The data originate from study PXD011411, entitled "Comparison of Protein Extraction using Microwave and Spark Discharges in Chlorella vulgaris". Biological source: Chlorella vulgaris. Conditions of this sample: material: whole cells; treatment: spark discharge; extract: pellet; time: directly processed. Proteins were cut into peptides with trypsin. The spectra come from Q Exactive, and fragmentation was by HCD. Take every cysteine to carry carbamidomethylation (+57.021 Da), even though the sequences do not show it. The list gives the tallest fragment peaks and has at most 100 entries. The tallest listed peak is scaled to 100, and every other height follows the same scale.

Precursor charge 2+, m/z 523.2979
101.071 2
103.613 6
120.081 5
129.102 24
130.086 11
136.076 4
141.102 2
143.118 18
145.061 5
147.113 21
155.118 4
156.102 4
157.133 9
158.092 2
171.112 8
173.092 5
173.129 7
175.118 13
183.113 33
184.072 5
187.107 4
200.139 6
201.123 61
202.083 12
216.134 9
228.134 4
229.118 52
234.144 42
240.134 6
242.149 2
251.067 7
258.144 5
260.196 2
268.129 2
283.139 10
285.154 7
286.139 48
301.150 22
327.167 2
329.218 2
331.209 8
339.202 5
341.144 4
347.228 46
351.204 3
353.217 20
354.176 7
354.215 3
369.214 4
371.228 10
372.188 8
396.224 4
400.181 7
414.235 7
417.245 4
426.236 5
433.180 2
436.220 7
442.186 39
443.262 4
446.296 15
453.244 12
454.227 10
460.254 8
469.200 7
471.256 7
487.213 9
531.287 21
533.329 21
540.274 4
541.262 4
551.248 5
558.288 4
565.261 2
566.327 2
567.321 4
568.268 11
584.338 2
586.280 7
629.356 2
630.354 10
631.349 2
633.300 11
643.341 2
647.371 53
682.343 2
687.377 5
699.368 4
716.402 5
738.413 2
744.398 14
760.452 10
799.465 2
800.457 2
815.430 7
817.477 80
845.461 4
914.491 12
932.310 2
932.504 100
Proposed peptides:
1. IDGLNSVLSK | firm, 99%
Modified residues: none | Error: -0.3 ppm | Matched intensity: 64% | Bonds covered: 9 of 9 | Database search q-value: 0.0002 | Source protein: ATP synthase subunit O, mitochondrial (D9Q98_000578, A0A9D4TYM1) | Species: Chlorella vulgaris | Measured neutral mass: 1044.581 Da | Order not fixed by the main ion series: none
Annotated peaks: y1-H2O 129.102, y1-NH3 130.086, int GL-CO 143.118, y1 147.113, int GL 171.112, int NS-H2O 184.072, int SV 187.107, int LN-CO 200.139, a2 201.123, int NS 202.083, y2-H2O 216.134, int LN 228.134, b2 229.118, y2 234.144, a3 258.144, b3-H2O 268.129, int NSV-H2O 283.139, int GLN 285.154, b3 286.139, int NSV 301.150, y3-H2O 329.218, y3 347.228, int GLNS 372.188, int DGLN 400.181, int LNSV 414.235, y4 446.296, y5 533.329, y6-H2O 629.356, y6 647.371, b7-NH3 682.343, b7 699.368, y7 760.452, y8-H2O 799.465, y8-NH3 800.457, y8 817.477, y9-H2O 914.491, y9 932.504